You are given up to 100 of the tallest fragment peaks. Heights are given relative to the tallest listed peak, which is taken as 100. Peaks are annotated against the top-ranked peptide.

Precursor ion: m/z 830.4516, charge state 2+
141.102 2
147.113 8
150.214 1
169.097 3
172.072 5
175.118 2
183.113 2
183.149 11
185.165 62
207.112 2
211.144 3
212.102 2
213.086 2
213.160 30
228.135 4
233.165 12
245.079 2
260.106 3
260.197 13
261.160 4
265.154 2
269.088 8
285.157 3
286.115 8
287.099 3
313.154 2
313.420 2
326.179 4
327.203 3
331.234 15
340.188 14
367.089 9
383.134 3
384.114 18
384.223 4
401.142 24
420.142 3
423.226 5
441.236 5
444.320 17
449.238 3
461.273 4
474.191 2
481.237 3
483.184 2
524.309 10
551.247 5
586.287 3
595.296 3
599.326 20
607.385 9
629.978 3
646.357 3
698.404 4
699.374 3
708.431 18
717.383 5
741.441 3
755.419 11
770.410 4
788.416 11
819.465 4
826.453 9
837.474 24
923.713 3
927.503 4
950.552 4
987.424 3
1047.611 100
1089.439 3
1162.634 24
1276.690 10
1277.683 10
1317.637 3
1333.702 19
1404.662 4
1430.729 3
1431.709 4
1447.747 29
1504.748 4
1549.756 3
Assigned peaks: 1047.611 [y9], 185.165 [a2], 213.160 [b2], 1447.747 [y13], 837.474 [y7], 401.142 [internal-NGND], 1162.634 [y10], 1333.702 [y12], 708.431 [y6], 444.320 [y4], 331.234 [y3], 340.188 [internal-PIE], 260.197 [y2], 183.149 [internal-PI-CO], 524.309 [y9^2], 1277.683 [y11 M+1], 1276.690 [y11], 607.385 [y5], 147.113 [y1], 286.115 [internal-NGN], 172.072 [internal-NG], 441.236 [internal-PIET], 717.383 [internal-PIETYL], 228.135 [internal-IN], 384.223 [b4], 819.465 [y7-H2O], 950.552 [y8], 287.099 [internal-GND], 1430.729 [y13-NH3], 449.238 [internal-TYLA], 481.237 [b5-NH3], 327.203 [b3], 211.144 [internal-PI], 285.157 [internal-ING], 213.086 [internal-DP]
Proposed peptide: VINGNDPIETYLALK [99%]
Chemical formula: C75H122N18O24 | Precursor error: +0.4 ppm | Share of listed intensity explained: 70% | Bond coverage: 13 of 14 | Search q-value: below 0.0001 | Taxon: Bdellovibrio bacteriovorus | Order not fixed by the main ion series: V1-I2

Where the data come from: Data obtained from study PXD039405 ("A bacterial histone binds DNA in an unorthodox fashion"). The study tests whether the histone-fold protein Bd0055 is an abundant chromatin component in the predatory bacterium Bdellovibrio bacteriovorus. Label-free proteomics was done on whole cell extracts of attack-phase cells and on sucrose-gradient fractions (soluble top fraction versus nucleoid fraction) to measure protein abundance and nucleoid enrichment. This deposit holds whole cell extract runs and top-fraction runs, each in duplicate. The enzyme used for digestion was trypsin. Fragmentation | HCD.